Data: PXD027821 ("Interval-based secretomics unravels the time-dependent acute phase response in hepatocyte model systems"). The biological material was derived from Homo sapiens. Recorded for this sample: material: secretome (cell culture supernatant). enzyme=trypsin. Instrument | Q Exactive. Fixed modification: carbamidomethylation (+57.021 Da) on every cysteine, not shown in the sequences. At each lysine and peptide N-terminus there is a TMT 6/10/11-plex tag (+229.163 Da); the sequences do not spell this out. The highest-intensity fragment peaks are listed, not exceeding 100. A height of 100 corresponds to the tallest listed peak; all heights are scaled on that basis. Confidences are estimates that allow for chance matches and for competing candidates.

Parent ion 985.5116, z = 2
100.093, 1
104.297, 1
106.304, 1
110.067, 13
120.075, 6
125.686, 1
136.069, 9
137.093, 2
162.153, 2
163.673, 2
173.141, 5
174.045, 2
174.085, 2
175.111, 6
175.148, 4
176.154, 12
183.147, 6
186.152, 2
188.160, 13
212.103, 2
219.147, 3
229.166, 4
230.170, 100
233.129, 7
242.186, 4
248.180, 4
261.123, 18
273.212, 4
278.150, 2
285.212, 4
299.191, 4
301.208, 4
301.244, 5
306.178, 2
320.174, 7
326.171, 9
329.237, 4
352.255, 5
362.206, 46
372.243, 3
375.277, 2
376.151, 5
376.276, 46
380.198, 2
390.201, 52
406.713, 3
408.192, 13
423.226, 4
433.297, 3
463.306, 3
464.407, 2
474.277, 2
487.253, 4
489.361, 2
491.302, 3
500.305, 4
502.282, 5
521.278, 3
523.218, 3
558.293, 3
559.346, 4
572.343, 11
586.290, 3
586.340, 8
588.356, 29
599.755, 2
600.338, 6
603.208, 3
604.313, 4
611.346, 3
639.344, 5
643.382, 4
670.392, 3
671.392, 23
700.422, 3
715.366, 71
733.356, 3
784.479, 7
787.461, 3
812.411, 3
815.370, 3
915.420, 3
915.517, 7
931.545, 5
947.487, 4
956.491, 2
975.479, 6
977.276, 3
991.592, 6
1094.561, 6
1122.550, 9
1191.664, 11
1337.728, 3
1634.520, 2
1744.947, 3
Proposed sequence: CPLDPYFIM[Oxidation]PDK, 99%
Chemical formula: C85[13C]8H142N16[15N]2O24S2 | Precursor error: -0.4 ppm | Explained intensity: 64% | Cleavages seen: 10 of 11 | Source protein: DNA replication licensing factor MCM5 (MCM5, P33992) | Protein's organism: Homo sapiens
Peaks accounted for:
* 230.170 = whole tag
* 715.366 = b4
* 390.201 = b1
* 362.206 = a1
* 376.276 = y1
* 588.356 = y3
* 671.392 = y4-CH4SO
* 408.192 = int PYF
* 1191.664 = y8-CH4SO
* 572.343 = a3
* 326.171 = int PLD
* 1122.550 = b7
* 784.479 = y5-CH4SO
* 1094.561 = a7
* 600.338 = b3
* 975.479 = b6
* 376.151 = int DPY
* 931.545 = y6-CH4SO
* 947.487 = a6
* 423.226 = int PLDP
* 487.253 = b2
* 586.290 = int PLDPY
* 521.278 = int PYFI
* 812.411 = b5
* 491.302 = y2
* 733.356 = int PLDPYF
* 523.218 = int DPYF
* 474.277 = y2-NH3